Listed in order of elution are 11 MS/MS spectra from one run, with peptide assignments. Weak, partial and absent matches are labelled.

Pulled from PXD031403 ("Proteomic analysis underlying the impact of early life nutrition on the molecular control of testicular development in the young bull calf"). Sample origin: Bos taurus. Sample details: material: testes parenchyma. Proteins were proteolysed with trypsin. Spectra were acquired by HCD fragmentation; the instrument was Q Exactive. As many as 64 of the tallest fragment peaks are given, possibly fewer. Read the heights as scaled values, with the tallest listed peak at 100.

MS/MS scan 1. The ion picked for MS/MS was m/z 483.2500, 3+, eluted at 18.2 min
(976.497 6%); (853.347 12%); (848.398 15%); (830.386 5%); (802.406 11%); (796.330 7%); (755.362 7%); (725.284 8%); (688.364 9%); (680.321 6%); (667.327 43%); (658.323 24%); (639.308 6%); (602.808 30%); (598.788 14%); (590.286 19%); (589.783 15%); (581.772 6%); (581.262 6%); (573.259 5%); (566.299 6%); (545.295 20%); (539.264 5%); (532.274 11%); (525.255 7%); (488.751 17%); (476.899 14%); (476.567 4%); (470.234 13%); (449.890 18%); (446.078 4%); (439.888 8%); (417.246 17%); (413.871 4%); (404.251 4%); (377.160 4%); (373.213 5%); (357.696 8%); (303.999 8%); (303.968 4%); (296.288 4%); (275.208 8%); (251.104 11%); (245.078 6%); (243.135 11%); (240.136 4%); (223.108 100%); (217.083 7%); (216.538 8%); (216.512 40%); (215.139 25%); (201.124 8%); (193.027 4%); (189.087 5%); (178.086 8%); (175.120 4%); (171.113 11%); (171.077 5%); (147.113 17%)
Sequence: IEDIKEEGEEKK as its M+1 isotope, confident
Theoretical neutral mass: 1445.7250 Da
Matched intensity: 31%
Bond coverage: 8 of 11
Fragment annotation: y_11++ = 667.327, y_10++ = 602.808, a_2+ = 215.139, y_11-H2O++ = 658.323, y_9++ = 545.295, y_8++ = 488.751, y_1+ = 147.113, y_7+ = 848.398, b_2+ = 243.135, y_2+ = 275.208, y_8+ = 976.497, y_7-H2O+ = 830.386, y_3+ = 404.251

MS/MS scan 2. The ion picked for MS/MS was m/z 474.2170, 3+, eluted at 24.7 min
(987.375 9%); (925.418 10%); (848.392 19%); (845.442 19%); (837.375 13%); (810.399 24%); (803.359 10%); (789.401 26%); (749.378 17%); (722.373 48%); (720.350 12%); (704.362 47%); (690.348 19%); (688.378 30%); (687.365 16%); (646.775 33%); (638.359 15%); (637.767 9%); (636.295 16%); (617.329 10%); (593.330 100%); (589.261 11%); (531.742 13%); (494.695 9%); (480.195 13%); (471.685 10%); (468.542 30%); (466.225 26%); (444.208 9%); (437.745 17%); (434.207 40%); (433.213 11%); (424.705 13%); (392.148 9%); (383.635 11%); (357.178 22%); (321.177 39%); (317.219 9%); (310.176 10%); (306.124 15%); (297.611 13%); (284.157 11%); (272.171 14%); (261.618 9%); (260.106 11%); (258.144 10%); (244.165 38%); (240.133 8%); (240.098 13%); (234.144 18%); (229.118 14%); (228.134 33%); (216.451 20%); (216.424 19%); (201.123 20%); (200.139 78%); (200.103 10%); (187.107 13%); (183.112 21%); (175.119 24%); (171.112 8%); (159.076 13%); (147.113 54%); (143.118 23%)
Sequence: KN(+0.98)DHDGDGFISSK, confident
Theoretical neutral mass: 1419.6266 Da
Matched intensity: 24%
Bond coverage: 10 of 12
Fragment annotation: y_1+ = 147.113, y_3+ = 321.177, y_12++ = 646.775, parent-NH3+++ = 468.542, y_8+ = 810.399, y_2+ = 234.144, b_5++ = 306.124, b_5-NH3++ = 297.611, y_10++ = 531.742, b_4-NH3++ = 240.098, y_11++ = 589.261, b_7-NH3++ = 383.635, y_9+ = 925.418, b_7++ = 392.148, b_12++ = 637.767, b_9+ = 987.375

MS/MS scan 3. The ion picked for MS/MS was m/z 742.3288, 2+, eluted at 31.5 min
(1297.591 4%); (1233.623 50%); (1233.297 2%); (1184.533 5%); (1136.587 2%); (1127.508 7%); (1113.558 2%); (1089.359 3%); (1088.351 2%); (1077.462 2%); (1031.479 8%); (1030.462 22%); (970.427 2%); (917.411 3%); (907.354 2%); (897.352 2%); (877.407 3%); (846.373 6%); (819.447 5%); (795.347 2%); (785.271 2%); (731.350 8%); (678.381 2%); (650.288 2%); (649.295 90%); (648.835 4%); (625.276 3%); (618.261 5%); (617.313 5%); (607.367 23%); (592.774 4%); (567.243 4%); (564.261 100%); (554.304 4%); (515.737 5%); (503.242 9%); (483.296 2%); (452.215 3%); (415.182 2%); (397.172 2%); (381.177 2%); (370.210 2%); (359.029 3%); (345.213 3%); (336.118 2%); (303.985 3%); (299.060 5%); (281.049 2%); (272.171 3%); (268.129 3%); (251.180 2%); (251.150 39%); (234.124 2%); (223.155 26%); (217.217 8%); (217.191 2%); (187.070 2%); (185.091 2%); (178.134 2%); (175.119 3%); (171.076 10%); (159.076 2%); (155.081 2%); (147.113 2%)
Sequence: GEP(+15.99)GPP(+15.99)ADLDAC(+57.02)PR, fairly confident
Theoretical neutral mass: 1482.6409 Da
Matched intensity: 57%
Bond coverage: 11 of 13
Fragment annotation: y_10++ = 564.261, y_12++ = 649.295, y_9+ = 1030.462, int(P(+15.99)G) = 171.076, y_4+ = 503.242, y_6+ = 731.350, y_10+ = 1127.508, y_7+ = 846.373, y_11+ = 1184.533, y_5+ = 618.261, y_9++ = 515.737, y_11++ = 592.774, y_12+ = 1297.591, b_6+ = 567.243, int(P(+15.99)GP) = 268.129, y_2+ = 272.171, y_8+ = 917.411, int(P(+15.99)GPP(+15.99)A) = 452.215, y_1+ = 175.119, a_2+ = 159.076, int(EP(+15.99)GP) = 397.172, b_2+ = 187.070, y_3-NH3+ = 415.182, int(P(+15.99)GPP(+15.99)) = 381.177, int(GP) = 155.081, int(P(+15.99)A) = 185.091

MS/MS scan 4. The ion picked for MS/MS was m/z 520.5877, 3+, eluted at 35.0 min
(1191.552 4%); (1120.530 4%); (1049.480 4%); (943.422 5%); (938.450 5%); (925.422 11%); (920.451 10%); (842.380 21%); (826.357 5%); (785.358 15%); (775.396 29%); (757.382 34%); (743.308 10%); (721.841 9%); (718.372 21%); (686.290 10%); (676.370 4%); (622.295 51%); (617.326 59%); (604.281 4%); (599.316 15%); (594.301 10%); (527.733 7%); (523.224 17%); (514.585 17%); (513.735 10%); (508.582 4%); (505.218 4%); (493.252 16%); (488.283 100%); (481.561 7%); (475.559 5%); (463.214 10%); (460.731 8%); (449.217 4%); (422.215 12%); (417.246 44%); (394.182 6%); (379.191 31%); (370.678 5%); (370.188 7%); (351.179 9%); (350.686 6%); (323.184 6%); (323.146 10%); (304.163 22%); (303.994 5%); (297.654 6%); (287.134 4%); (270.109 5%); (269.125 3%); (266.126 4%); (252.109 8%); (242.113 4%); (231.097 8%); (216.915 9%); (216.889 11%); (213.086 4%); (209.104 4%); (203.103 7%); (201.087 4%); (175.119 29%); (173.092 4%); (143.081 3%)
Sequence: VGGHAAEYGTEALER, leaning
Fragment annotation: y_4+ = 488.283, y_5+ = 617.326, b_7+ = 622.295, y_3+ = 417.246, y_7-H2O+ = 757.382, y_7-H2O++ = 379.191, y_7+ = 775.396, y_1+ = 175.119, y_2+ = 304.163, y_6+ = 718.372, b_9+ = 842.380, parent-H2O+++ = 514.585, b_6+ = 493.252, b_8+ = 785.358, y_5-H2O+ = 599.316, b_5+ = 422.215, b_10-H2O+ = 925.422, y_8-H2O+ = 920.451, int(GGHA) = 323.146, a_7+ = 594.301, b_10-H2O++ = 463.214, b_4+ = 351.179, y_14-H2O++ = 721.841, y_8-H2O++ = 460.731, int(GGH) = 252.109, int(TE) = 231.097, b_11-H2O++ = 527.733, int(TE-CO) = 203.103, a_4+ = 323.184, y_6-H2O++ = 350.686, b_10+ = 943.422, y_8+ = 938.450, int(HA) = 209.104, int(AE-CO) = 173.092, y_2-NH3+ = 287.134, b_7-H2O+ = 604.281, y_10-H2O+ = 1120.530, int(GHA) = 266.126, int(TE-H2O) = 213.086, int(AE) = 201.087, int(AA) = 143.081

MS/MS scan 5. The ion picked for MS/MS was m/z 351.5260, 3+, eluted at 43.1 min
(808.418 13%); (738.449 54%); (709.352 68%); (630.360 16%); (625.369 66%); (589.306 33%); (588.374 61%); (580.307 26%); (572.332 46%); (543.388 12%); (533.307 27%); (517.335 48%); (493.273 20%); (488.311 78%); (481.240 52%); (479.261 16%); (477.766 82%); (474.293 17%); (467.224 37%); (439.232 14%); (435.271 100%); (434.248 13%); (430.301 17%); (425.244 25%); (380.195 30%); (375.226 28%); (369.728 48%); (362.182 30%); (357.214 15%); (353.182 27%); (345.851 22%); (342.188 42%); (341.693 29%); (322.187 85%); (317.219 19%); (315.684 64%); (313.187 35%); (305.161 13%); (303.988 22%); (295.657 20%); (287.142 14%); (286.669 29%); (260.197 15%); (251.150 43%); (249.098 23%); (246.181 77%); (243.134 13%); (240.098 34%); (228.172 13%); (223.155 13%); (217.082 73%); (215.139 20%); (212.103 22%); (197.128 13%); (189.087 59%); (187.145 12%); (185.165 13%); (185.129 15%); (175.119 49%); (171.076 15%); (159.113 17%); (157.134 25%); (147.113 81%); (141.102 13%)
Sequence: QE(-18.01)IQHLFR, leaning
Fragment annotation: y_3+ = 435.271, y_2+ = 322.187, b_4+ = 481.240, y_1+ = 175.119, y_4+ = 572.332, y_5-NH3++ = 342.188, b_2+ = 240.098, y_4++ = 286.669, b_3+ = 353.182, parent-NH3+++ = 345.851, a_2+ = 212.103, y_2-NH3+ = 305.161

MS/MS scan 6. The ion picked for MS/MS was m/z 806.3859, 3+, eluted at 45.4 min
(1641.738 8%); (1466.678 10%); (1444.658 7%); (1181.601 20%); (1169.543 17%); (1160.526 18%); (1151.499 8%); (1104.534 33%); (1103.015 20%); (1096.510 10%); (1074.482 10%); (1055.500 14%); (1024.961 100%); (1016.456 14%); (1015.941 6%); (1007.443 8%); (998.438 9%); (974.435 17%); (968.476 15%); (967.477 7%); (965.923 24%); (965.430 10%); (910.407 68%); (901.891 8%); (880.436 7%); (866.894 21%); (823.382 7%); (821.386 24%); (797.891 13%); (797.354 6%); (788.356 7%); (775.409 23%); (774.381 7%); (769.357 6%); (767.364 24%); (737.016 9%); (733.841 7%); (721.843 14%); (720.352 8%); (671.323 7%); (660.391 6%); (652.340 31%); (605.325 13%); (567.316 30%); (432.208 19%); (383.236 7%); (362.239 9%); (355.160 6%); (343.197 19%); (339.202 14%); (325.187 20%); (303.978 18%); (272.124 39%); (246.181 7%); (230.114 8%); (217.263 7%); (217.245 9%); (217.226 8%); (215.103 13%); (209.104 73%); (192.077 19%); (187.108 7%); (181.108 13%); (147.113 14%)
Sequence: AHPLQLDPSSDSSNSIDGPDHVK as its M+1 isotope, fairly confident
Theoretical neutral mass: 2415.1302 Da
Matched intensity: 35%
Bond coverage: 10 of 22
Fragment annotation: b_2+ = 209.104, int(PSS) = 272.124, y_21++ = 1104.534, y_6+ = 652.340, int(PLQLD) = 567.316, y_7+ = 767.364, y_16++ = 821.386, b_7+ = 775.409, y_9+ isotope = 968.476, y_1+ = 147.113, int(PLQ) = 339.202, a_2+ = 181.108, y_16+ = 1641.738, y_3+ = 383.236, y_8+ = 880.436, y_2+ = 246.181, y_9+ = 967.477, b_6+ = 660.391

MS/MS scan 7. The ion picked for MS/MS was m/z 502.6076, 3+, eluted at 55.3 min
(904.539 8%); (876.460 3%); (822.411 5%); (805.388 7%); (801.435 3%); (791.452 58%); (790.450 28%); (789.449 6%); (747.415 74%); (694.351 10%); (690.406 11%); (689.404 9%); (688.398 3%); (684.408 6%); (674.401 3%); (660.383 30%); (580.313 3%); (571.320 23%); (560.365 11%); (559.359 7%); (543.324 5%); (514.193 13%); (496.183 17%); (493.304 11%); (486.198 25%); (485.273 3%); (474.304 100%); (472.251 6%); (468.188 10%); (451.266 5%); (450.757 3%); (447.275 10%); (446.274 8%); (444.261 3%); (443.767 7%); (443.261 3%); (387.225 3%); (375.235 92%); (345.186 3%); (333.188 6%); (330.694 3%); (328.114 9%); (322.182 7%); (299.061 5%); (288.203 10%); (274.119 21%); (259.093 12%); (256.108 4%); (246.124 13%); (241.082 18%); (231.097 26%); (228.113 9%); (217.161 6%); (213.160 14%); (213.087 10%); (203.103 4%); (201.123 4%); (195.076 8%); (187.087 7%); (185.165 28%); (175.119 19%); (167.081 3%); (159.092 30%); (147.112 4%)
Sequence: SRDLVIQNEYLR, fairly confident
Theoretical neutral mass: 1504.7998 Da
Matched intensity: 12%
Bond coverage: 8 of 11
Peptide ends: one end was not made by the enzyme
Fragment annotation: b_5+ = 571.320, y_1+ = 175.119, y_2+ = 288.203, y_5+ = 694.351, b_4-NH3++ = 228.113, y_6-NH3+ = 805.388, b_6+ = 684.408, b_4+ = 472.251, y_6+ = 822.411, y_3+ = 451.266, a_5+ = 543.324, y_4+ = 580.313

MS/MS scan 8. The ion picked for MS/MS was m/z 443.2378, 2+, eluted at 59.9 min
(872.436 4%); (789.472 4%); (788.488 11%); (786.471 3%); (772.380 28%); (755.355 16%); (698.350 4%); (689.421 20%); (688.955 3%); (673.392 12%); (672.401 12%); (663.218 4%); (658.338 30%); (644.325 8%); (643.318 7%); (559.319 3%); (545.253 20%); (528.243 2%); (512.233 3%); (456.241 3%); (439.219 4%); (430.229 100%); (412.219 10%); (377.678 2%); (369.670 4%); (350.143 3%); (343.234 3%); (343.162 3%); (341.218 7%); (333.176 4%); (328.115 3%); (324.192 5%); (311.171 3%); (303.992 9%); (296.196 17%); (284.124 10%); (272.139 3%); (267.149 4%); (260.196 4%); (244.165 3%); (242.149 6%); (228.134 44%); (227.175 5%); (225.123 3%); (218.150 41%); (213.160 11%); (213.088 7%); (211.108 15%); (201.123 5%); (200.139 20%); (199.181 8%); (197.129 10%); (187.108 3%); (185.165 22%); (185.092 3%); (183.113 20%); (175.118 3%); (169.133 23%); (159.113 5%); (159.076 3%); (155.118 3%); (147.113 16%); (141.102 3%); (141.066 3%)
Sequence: LNIDPDAK, confident
Theoretical neutral mass: 884.4603 Da
Matched intensity: 58%
Bond coverage: 7 of 7
Peptide ends: one end was not made by the enzyme
Fragment annotation: y_4+ = 430.229, b_2+ = 228.134, y_2+ = 218.150, y_6+ = 658.338, y_7+ = 772.380, a_2+ = 200.139, y_5+ = 545.253, y_1+ = 147.113, y_7-NH3+ = 755.355, b_2-NH3+ = 211.108, int(PDA) = 284.124, y_4-H2O+ = 412.219, b_3+ = 341.218, int(DP) = 213.088, b_3-NH3+ = 324.192, y_2-NH3+ = 201.123, y_3+ = 333.176, b_4-NH3+ = 439.219, int(DPD) = 328.115, int(DP-CO) = 185.092, int(NID) = 343.162, b_4+ = 456.241

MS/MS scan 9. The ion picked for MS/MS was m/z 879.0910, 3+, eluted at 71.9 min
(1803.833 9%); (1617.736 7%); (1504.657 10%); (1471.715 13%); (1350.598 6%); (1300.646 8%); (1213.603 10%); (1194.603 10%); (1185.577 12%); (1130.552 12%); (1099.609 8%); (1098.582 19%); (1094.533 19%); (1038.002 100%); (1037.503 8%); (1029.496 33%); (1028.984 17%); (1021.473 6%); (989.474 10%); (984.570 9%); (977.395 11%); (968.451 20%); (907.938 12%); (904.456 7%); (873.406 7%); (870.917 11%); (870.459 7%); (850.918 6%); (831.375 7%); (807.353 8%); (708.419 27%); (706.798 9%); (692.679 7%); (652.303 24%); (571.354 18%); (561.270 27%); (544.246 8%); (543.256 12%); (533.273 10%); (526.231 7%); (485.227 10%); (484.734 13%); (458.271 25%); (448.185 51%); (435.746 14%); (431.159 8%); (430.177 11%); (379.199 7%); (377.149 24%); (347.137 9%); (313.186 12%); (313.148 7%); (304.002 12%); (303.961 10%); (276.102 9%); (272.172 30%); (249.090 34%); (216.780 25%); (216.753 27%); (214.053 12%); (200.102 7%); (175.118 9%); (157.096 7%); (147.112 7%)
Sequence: TM(+15.99)QALPYNTQGNSNN(+0.98)YLHLSVPR, tentative or TM(+15.99)QALPYNTQGNSN(+0.98)NYLHLSVPR, doubtful or TM(+15.99)QALPYNTQGN(+0.98)SNNYLHLSVPR, doubtful
Localization is not certain.
Fragment annotation (first sequence): y_18++ = 1038.002, b_4+ = 448.185, b_2+ = 249.090, y_18-NH3++ = 1029.496, y_2+ = 272.172, y_6+ = 708.419, b_5+ = 561.270, y_4+ = 458.271, b_3+ = 377.149, y_19++ = 1094.533, y_5+ = 571.354, y_18-H2O++ = 1028.984, y_13+ = 1471.715, y_16++ = 907.938, b_5-H2O+ = 543.256, int(QAL) = 313.186, y_21-NH3++ = 1185.577, b_4-H2O+ = 430.177, a_5+ = 533.273, y_17++ = 989.474, int(M(+15.99)Q) = 276.102, y_8+ = 984.570, y_1+ = 175.118, int(M(+15.99)QA) = 347.137, b_5-NH3+ = 544.246, y_9+ = 1099.609, b_4-NH3+ = 431.159, y_11+ = 1300.646, int(QA) = 200.102, parent-NH3+++ = 873.406, b_3-CH4SO+ = 313.148, y_15++ = 850.918

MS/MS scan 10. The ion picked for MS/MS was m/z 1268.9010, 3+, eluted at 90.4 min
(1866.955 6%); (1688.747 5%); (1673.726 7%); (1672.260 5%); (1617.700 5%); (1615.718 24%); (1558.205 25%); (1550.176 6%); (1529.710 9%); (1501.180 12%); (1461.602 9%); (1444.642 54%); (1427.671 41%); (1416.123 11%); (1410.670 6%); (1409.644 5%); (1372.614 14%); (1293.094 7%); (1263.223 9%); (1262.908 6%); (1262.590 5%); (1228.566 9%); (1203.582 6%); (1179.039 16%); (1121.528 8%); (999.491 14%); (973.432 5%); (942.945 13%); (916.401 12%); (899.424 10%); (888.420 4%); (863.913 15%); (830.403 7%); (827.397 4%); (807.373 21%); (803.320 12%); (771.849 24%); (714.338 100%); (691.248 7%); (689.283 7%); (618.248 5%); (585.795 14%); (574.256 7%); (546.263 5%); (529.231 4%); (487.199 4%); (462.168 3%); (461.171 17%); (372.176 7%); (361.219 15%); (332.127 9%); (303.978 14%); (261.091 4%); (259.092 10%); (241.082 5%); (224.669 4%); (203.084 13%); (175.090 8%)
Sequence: AMEELDGGLGSC(+57.02)QVDEDLSALADPC(+57.02)PSRPQEDSVR as its M+1 isotope, confident
Theoretical neutral mass: 3802.6720 Da
Matched intensity: 83%
Bond coverage: 23 of 34
Fragment annotation: y_12++ = 714.338, y_26++ = 1444.642, y_12+ = 1427.671, y_29++ = 1558.205, y_30++ = 1615.718, y_13++ = 771.849, y_14++ = 807.373, b_4+ = 461.171, y_21++ = 1179.039, y_3+ = 361.219, y_15++ = 863.913, y_10++ = 585.795, y_24++ = 1372.614, y_18++ = 999.491, y_17++ = 942.945, b_2+ = 203.084, y_27++ = 1501.180, b_9+ = 916.401, b_8+ = 803.320, y_25++ = 1416.123, y_16++ = 899.424, int(EE) = 259.092, y_28++ = 1529.710, b_3+ = 332.127, y_22++ = 1228.566, y_20++ = 1121.528, a_2+ = 175.090, int(EEL) = 372.176, b_6+ = 689.283, b_5+ = 574.256, y_7+ = 830.403, parent-NH3+++ = 1262.908, y_12-H2O+ = 1409.644, y_31++ = 1672.260, a_5+ = 546.263, b_10+ = 973.432, int(EE-H2O) = 241.082, int(ME) = 261.091

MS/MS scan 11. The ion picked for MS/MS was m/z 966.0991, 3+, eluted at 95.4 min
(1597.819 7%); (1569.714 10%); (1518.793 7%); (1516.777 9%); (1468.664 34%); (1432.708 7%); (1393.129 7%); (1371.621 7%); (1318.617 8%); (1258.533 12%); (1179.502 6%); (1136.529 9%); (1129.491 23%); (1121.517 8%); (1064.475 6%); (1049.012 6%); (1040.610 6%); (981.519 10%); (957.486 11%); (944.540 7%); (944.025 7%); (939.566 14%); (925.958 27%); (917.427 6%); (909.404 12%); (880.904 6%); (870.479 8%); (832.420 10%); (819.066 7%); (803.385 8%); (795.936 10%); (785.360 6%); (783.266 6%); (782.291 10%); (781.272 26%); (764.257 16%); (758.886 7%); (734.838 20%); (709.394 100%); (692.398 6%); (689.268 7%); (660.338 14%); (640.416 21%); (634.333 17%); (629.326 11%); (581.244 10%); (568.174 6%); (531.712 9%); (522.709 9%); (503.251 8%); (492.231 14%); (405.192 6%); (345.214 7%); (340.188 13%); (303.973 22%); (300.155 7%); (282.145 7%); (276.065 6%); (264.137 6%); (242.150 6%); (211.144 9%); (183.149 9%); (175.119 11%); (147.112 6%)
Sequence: C(+57.02)DYENVPTTVFTPLEYGSC(+57.02)GLSEEK as its M+1 isotope, confident
Theoretical neutral mass: 2894.2626 Da
Matched intensity: 33%
Bond coverage: 13 of 24
Fragment annotation: y_13+ = 1468.664, b_6+ = 781.272, y_10+ = 1129.491, y_13++ = 734.838, b_6-NH3+ = 764.257, y_4+ = 492.231, int(PLE) = 340.188, y_11+ = 1258.533, y_8+ = 909.404, y_14+ = 1569.714, int(PLEY) = 503.251, int(PTT) = 300.155, int(PTT-H2O) = 282.145, y_12+ = 1371.621, y_19-H2O++ = 1049.012, y_14++ = 785.360, b_10+ = 1179.502, b_4+ = 568.174, y_1+ = 147.112, b_2+ = 276.065, y_3+ = 405.192